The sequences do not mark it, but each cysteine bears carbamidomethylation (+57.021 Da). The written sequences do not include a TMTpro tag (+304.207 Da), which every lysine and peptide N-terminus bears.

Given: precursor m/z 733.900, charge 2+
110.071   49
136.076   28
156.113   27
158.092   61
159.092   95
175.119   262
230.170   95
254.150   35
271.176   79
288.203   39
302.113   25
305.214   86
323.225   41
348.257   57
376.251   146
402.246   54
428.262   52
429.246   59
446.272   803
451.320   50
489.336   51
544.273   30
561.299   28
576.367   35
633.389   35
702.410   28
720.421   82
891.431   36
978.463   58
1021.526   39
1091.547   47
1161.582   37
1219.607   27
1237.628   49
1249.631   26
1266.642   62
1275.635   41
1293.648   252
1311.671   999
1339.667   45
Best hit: ALSGSWDGTLR
Reliability: confident
Matched intensity: 55%; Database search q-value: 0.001; From protein: Small ribosomal subunit protein RACK1 (Rack1, P68040); Taxon: Mus musculus; Peptide ends: one end was not made by the enzyme
Peak labels: y4 at 446.272; y1 at 175.119; b1 at 376.251; imm(W) at 159.092; cleaved tag at 305.214; b5 at 720.421; y2-NH3 at 271.176; y1-NH3 at 158.092; y4-NH3 at 429.246; y9 at 978.463; a1 at 348.257; y4-H2O at 428.262; b2 at 489.336; y10 at 1091.547; y2 at 288.203; b7 at 1021.526; b9-H2O at 1161.582; y8 at 891.431; b3 at 576.367; b4 at 633.389; y5-NH3 at 544.273; y5 at 561.299; b5-H2O at 702.410; WD internal at 302.113

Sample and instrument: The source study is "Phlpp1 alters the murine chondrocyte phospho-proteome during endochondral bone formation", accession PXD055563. Species sampled: Mus musculus. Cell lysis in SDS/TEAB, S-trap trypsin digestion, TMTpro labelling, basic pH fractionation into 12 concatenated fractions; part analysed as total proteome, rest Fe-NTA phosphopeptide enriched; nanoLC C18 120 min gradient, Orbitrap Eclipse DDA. Sample conditions: material: chondrocytes; extract: total protein (unenriched); fraction: 07. Digestion was done with trypsin.